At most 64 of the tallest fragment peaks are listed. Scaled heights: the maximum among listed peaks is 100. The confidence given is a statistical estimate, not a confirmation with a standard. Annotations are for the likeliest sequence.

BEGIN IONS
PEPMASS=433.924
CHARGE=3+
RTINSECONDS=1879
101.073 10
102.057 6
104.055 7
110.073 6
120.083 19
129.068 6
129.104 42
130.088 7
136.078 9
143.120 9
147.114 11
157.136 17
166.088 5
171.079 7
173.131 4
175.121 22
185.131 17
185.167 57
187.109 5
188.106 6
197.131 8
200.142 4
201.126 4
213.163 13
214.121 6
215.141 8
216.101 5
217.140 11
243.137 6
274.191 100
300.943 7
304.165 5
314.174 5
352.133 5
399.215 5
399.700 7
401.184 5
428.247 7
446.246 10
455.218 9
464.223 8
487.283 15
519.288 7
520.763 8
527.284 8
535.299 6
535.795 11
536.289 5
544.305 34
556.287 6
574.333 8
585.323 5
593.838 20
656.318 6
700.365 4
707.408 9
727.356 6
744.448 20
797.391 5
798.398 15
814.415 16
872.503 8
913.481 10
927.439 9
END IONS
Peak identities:
- y2, 274.191
- a2, 185.167
- y10^2, 544.305
- y1, 175.121
- y11^2, 593.838
- y7, 744.448
- y9^2, 487.283
- b2, 213.163
- y10-NH3^2, 535.795
- y4, 446.246
- Q immonium, 101.073
- y8, 872.503
- y5, 574.333
- prec-NH3^3, 428.247
- int. VN, 214.121
- int. NT-CO, 188.106
- y10-H2O^2, 535.299
- y11-NH3^2, 585.323
- int. NT, 216.101
- int. NTQG, 401.184
Peptide call: IVNTQGLKGDVR, secure, 99%
Modifications: none
Molecular formula: C55H98N18O18
Theoretical neutral mass: 1298.7306 Da
Intensity explained: 49%
Backbone bonds with an ion: 9 of 11
Protein's organism: Carnobacterium divergens
Measured neutral mass: 1298.750 Da

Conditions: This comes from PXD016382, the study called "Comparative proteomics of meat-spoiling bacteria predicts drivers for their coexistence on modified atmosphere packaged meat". Conditions of this sample: material: bacterial cells; medium: meat simulation medium; time: exponential growth phase. The proteins had been digested by trypsin. Spectra were acquired by HCD fragmentation; the instrument was Q Exactive HF-X.